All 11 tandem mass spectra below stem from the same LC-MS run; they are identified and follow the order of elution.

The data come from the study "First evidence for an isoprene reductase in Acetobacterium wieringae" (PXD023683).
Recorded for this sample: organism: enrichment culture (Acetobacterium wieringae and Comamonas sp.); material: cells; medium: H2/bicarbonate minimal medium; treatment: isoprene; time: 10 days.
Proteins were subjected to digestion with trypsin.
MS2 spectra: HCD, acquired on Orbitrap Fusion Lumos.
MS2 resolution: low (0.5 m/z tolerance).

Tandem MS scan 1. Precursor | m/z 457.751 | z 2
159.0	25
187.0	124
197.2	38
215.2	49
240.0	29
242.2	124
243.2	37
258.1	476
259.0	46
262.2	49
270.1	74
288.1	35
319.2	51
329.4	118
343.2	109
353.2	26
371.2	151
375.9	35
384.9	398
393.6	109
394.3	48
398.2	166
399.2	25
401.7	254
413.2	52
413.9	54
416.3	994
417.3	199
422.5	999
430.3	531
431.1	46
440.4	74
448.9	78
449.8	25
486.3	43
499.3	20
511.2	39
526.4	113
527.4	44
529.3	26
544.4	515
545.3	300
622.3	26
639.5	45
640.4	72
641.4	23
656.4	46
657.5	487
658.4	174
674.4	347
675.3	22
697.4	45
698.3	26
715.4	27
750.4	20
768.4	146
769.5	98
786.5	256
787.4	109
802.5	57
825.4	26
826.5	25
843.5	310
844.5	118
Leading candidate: AGEIKPGDK [0.99]
Stretches of unproven order: none
Identified fragments: 262.2 (y2), 319.2 (y3), 416.3 (y4), 544.4 (y5), 657.5 (y6), 329.4 (y6^2), 786.5 (y7), 843.5 (y8), 422.5 (y8^2), 258.1 (b3), 371.2 (b4), 499.3 (b5), 768.4 (b8), 398.2 (y4-H2O), 526.4 (y5-H2O), 639.5 (y6-H2O), 640.4 (y6-NH3), 825.4 (y8-H2O), 240.0 (b3-H2O), 353.2 (b4-H2O), 750.4 (b8-H2O), 343.2 (a4), 384.9 (b8^2 or y7-H2O^2), 417.3 (y4 13C), 641.4 (y6-NH3 13C), 658.4 (y6 13C), 787.4 (y7 13C), 844.5 (y8 13C)

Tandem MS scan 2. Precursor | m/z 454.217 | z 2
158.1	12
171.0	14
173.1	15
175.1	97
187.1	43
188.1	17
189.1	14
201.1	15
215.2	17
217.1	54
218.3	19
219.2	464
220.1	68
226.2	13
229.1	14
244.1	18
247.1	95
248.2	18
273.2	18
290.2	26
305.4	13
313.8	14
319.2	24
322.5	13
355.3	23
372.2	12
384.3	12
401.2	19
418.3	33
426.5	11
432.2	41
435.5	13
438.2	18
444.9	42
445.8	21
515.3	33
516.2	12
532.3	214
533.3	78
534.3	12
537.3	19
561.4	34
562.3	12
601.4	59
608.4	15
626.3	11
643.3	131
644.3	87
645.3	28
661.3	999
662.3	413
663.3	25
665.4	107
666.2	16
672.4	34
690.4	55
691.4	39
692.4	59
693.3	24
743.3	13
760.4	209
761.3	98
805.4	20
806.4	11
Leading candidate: FVENQDR [0.99]
Stretches of unproven order: none
Identified fragments: 175.1 (y1), 290.2 (y2), 418.3 (y3), 532.3 (y4), 661.3 (y5), 760.4 (y6), 247.1 (b2), 515.3 (y4-NH3), 643.3 (y5-H2O), 601.4 (b5-NH3), 219.2 (a2), 516.2 (y4-NH3 13C), 533.3 (y4 13C), 662.3 (y5 13C), 761.3 (y6 13C)

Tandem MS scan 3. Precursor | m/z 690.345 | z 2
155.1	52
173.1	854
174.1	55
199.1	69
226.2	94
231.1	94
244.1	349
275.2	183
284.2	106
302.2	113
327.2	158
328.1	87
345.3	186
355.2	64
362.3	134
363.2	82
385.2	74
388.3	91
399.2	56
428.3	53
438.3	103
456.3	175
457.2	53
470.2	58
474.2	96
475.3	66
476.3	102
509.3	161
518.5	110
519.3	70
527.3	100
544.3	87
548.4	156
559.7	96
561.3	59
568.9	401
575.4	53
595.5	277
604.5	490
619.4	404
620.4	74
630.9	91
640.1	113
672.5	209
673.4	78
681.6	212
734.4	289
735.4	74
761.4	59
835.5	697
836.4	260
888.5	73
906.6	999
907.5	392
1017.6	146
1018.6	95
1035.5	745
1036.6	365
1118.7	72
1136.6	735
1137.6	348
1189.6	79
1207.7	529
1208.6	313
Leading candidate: TAATEATDAC(cam)IKK [0.99]
Stretches of unproven order: none
Identified fragments: 275.2 (y2), 388.3 (y3), 548.4 (y4), 619.4 (y5), 734.4 (y6), 835.5 (y7), 906.6 (y8), 1035.5 (y9), 518.5 (y9^2), 1136.6 (y10), 568.9 (y10^2), 1207.7 (y11), 604.5 (y11^2), 640.1 (y12^2), 173.1 (b2), 244.1 (b3), 345.3 (b4), 474.2 (b5), 761.4 (b8), 888.5 (y8-H2O), 1017.6 (y9-H2O), 509.3 (y9-H2O^2), 1118.7 (y10-H2O), 1189.6 (y11-H2O), 595.5 (y11-H2O^2), 630.9 (y12-H2O^2), 155.1 (b2-H2O), 226.2 (b3-H2O), 327.2 (b4-H2O), 456.3 (b5-H2O), 527.3 (b6-H2O), 681.6 (precursor-H2O^2), 620.4 (y5 13C), 735.4 (y6 13C), 836.4 (y7 13C), 907.5 (y8 13C), 1036.6 (y9 13C), 1137.6 (y10 13C), 1208.6 (y11 13C)

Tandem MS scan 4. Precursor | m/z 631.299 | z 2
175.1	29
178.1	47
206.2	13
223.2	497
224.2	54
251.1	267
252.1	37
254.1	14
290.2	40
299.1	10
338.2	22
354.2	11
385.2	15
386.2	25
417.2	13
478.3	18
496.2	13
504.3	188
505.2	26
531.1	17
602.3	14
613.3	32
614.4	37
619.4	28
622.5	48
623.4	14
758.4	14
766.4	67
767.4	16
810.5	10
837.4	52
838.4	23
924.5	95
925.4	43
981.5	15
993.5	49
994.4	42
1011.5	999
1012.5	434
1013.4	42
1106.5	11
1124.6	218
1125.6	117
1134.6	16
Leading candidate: HISSAFDSNQR [0.99]
Stretches of unproven order: N9-Q10
Identified fragments: 175.1 (y1), 417.2 (y3), 504.3 (y4), 619.4 (y5), 766.4 (y6), 837.4 (y7), 924.5 (y8), 1011.5 (y9), 1124.6 (y10), 251.1 (b2), 338.2 (b3), 496.2 (b5), 758.4 (b7), 993.5 (y9-H2O), 1106.5 (y10-H2O), 223.2 (a2), 622.5 (precursor-H2O^2), 505.2 (y4 13C), 767.4 (y6 13C), 838.4 (y7 13C), 925.4 (y8 13C), 1012.5 (y9 13C), 1125.6 (y10 13C)

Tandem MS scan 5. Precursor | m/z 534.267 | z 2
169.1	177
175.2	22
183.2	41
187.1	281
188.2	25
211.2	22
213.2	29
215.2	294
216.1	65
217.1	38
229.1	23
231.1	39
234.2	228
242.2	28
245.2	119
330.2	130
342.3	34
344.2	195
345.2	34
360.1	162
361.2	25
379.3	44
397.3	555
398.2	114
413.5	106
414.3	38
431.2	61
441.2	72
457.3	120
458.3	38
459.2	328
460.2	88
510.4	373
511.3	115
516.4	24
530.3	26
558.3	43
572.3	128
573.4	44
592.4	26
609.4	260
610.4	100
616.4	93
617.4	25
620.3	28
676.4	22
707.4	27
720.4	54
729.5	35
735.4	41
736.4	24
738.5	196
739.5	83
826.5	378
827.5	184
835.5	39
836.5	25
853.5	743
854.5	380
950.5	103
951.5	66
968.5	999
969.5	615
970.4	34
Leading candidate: VDDEVIYSK [0.99]
Stretches of unproven order: S8-K9
Identified fragments: 234.2 (y2), 397.3 (y3), 510.4 (y4), 609.4 (y5), 738.5 (y6), 853.5 (y7), 968.5 (y8), 215.2 (b2), 330.2 (b3), 459.2 (b4), 558.3 (b5), 379.3 (y3-H2O), 592.4 (y5-NH3), 720.4 (y6-H2O), 835.5 (y7-H2O), 950.5 (y8-H2O), 441.2 (b4-H2O), 187.1 (a2), 431.2 (a4), 530.3 (a5), 398.2 (y3 13C), 460.2 (b4 13C), 511.3 (y4 13C), 610.4 (y5 13C), 739.5 (y6 13C), 854.5 (y7 13C), 969.5 (y8 13C)

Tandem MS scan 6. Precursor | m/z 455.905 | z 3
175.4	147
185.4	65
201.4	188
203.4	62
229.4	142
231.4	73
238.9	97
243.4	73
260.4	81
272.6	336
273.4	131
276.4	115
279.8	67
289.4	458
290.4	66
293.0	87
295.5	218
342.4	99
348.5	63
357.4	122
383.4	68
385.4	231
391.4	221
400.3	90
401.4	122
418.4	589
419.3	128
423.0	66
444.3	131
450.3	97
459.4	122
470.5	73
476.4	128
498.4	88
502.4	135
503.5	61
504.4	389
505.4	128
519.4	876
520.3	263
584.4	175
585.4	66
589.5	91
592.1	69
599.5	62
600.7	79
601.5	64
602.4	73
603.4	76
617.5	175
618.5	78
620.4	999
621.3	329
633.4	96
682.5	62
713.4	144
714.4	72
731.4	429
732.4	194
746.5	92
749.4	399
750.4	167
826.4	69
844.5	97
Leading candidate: FKDILETTENR [0.99]
Stretches of unproven order: F1-K2
Identified fragments: 175.4 (y1), 289.4 (y2), 418.4 (y3), 519.4 (y4), 260.4 (y4^2), 620.4 (y5), 749.4 (y6), 276.4 (b2), 391.4 (b3), 504.4 (b4), 617.5 (b5), 746.5 (b6), 400.3 (y3-H2O), 502.4 (y4-NH3), 603.4 (y5-NH3), 423.0 (y7-H2O^2), 599.5 (b5-H2O), 476.4 (a4), 450.3 (precursor-H2O^3), 419.3 (y3 13C), 503.5 (y4-NH3 13C), 505.4 (b4 13C), 520.3 (y4 13C), 618.5 (b5 13C), 621.3 (y5 13C), 750.4 (y6 13C)

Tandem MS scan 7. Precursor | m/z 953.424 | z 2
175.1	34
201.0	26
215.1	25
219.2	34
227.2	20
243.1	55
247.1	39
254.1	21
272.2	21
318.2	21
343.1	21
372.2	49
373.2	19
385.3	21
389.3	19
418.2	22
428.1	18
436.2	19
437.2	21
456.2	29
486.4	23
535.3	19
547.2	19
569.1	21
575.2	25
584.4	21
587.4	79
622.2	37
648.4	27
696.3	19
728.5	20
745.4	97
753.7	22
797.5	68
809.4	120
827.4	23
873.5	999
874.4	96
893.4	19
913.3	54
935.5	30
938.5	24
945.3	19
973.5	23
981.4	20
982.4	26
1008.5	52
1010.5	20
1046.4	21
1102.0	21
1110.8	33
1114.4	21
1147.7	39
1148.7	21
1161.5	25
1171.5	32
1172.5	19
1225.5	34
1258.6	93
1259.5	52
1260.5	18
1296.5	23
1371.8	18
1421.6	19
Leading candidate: LEEYLSYEQESQEMK [0.90]
Stretches of unproven order: L1-E2, Y4-L5, E8-E10, S11-K15
Identified fragments: 622.2 (y5), 1008.5 (y8), 1171.5 (y9), 1258.6 (y10), 243.1 (b2), 372.2 (b3), 648.4 (b5), 1010.5 (b8-NH3), 215.1 (a2), 1172.5 (y9 13C), 1259.5 (y10 13C)

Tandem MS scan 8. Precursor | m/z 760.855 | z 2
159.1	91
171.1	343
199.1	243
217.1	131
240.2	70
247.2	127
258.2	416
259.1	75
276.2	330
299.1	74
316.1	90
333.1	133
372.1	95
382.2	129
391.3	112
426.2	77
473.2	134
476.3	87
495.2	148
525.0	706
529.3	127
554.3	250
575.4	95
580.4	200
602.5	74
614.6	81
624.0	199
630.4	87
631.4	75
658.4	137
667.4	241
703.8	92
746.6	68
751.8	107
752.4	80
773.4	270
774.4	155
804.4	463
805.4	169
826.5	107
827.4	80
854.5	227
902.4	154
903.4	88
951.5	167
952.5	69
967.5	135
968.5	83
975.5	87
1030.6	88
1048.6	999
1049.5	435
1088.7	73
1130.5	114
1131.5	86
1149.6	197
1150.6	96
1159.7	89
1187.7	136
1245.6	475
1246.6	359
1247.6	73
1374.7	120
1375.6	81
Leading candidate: (pyro)-QYPTPFHLYDEK [0.99]
Stretches of unproven order: Q1-Y2
Identified fragments: 276.2 (y2), 391.3 (y3), 554.3 (y4), 667.4 (y5), 804.4 (y6), 951.5 (y7), 476.3 (y7^2), 1048.6 (y8), 525.0 (y8^2), 1149.6 (y9), 575.4 (y9^2), 624.0 (y10^2), 372.1 (b3), 473.2 (b4), 854.5 (b7), 967.5 (b8), 1130.5 (b9), 1245.6 (b10), 1374.7 (b11), 258.2 (b2-NH3), 247.2 (a2), 826.5 (a7), 751.8 (precursor-H2O^2), 805.4 (y6 13C), 952.5 (y7 13C), 968.5 (b8 13C), 1049.5 (y8 13C), 1131.5 (b9 13C), 1150.6 (y9 13C), 1375.6 (b11 13C)

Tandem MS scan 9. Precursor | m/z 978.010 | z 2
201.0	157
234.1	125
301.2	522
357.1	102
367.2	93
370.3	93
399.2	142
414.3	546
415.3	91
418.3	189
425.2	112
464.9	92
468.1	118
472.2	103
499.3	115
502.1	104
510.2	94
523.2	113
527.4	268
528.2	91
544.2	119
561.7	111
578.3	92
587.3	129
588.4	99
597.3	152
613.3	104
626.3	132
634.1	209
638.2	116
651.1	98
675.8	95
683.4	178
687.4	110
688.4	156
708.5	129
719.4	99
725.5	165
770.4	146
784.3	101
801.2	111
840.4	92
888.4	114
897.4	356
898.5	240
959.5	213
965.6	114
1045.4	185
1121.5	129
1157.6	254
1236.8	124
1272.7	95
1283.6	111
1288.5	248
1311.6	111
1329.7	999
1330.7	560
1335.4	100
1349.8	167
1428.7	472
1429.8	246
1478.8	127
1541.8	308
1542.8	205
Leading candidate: TAQILVGDFLGDQYSLSK [0.99]
Stretches of unproven order: T1-Q3, F9-L10, Y14-L16, S17-K18
Identified fragments: 234.1 (y2), 597.3 (y5), 725.5 (y6), 840.4 (y7), 897.4 (y8), 1157.6 (y10), 1272.7 (y11), 1329.7 (y12), 1428.7 (y13), 1541.8 (y14), 301.2 (b3), 414.3 (b4), 527.4 (b5), 626.3 (b6), 683.4 (b7), 708.5 (y6-NH3), 499.3 (a5), 770.4 (a8), 415.3 (b4 13C), 898.5 (y8 13C), 1330.7 (y12 13C), 1429.8 (y13 13C), 1542.8 (y14 13C)

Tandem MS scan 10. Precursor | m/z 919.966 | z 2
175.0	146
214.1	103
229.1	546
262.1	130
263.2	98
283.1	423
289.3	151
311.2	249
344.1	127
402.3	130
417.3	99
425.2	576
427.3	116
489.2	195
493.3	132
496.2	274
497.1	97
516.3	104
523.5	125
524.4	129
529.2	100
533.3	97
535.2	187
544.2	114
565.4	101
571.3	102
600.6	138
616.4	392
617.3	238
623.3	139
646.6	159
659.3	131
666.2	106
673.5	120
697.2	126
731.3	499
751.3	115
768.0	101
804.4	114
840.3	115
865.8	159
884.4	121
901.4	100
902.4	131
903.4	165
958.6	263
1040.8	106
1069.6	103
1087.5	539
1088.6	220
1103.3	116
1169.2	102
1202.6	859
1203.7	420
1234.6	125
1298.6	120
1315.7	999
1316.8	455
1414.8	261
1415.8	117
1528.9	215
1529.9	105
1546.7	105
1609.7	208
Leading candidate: YFNVLDENLDTIINR [0.99]
Stretches of unproven order: Y1-F2, N8-L9, T11-I12
Identified fragments: 175.0 (y1), 289.3 (y2), 402.3 (y3), 616.4 (y5), 731.3 (y6), 958.6 (y8), 1087.5 (y9), 544.2 (y9^2), 1202.6 (y10), 1315.7 (y11), 1414.8 (y12), 1528.9 (y13), 311.2 (b2), 425.2 (b3), 524.4 (b4), 1069.6 (y9-H2O), 283.1 (a2), 496.2 (a4), 1088.6 (y9 13C), 1203.7 (y10 13C), 1316.8 (y11 13C), 1415.8 (y12 13C), 1529.9 (y13 13C)

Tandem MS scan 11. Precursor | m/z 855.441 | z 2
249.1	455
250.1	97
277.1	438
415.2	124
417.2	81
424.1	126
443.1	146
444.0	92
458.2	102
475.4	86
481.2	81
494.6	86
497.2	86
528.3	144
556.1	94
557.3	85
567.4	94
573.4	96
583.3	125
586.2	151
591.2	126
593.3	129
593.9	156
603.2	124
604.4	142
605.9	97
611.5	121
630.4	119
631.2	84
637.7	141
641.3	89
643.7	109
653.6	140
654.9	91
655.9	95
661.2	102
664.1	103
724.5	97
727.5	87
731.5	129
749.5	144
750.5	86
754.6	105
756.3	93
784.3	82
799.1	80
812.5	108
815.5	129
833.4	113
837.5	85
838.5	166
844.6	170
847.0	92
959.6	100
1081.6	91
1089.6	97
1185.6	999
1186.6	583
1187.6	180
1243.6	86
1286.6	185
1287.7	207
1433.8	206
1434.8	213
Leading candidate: YLFTPEDLQSILDR [0.99]
Stretches of unproven order: Y1-L2, P5-E6, S10-R14
Identified fragments: 603.2 (y5), 731.5 (y6), 844.6 (y7), 959.6 (y8), 1185.6 (y10), 593.3 (y10^2), 1286.6 (y11), 1433.8 (y12), 277.1 (b2), 424.1 (b3), 586.2 (y5-NH3), 604.4 (b5-H2O), 1089.6 (b9-H2O), 249.1 (a2), 497.2 (a4), 1186.6 (y10 13C), 1434.8 (y12 13C)